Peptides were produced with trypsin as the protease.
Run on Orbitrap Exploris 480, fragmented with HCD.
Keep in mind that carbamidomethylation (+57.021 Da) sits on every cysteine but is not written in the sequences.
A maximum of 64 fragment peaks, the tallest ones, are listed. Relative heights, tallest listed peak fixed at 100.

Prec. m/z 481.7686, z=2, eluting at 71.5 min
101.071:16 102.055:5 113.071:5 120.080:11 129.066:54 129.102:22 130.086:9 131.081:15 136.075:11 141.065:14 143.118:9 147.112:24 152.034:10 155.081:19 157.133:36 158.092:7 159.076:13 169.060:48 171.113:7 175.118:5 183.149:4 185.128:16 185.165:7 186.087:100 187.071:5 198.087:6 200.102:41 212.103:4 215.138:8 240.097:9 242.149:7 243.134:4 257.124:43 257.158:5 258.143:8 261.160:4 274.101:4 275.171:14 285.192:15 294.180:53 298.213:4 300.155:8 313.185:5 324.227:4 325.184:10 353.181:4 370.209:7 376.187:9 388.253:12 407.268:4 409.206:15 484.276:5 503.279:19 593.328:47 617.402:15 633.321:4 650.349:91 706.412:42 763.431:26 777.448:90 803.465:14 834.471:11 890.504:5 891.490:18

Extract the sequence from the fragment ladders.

With a charge of 2+, the precursor at m/z 481.7686 amounts to 961.523 Da as a neutral molecule.

The y series goes from the C-terminus, and its starting value is water plus a proton (19.018):
y1 147.112: +128.094 = K
y2 275.171: +128.059 = Q
y3 388.253: +113.082 = L/I
y4 503.279: +115.026 = D
y5 650.349: +147.070 = F
y6 763.431: +113.082 = L/I
y7 834.471: +71.040 = A
y8 891.490: +57.019 = G
From the final y ion to the whole peptide (MH+): 71.04 = A

b-ion series, N-terminus onward, starting at 1.007 (a proton):
b(n) 129.066: +128.059 = perhaps Q, or A + G (order unknown)
b(n) 200.102: +71.036 = A
b(n) 313.185: +113.083 = L/I

Answer: the peptide is AGAIFDIQK, with calculated mass 961.523 Da. Telling L from I takes more than these masses.

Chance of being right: 0.99
Peak assignments:
ion	m/z
y1	147.112
y2	275.171
y3	388.253
y4	503.279
y5	650.349
y6	763.431
y7	834.471
y8	891.490
b2	129.066
b3	200.102
b4	313.185
y1-H2O	129.102
y1-NH3	130.086
y2-H2O	257.158
y2-NH3	258.143
y5-NH3	633.321
a2	101.071
a4	285.192
internal GAI	242.149
internal IFD	376.187
imm. F	120.080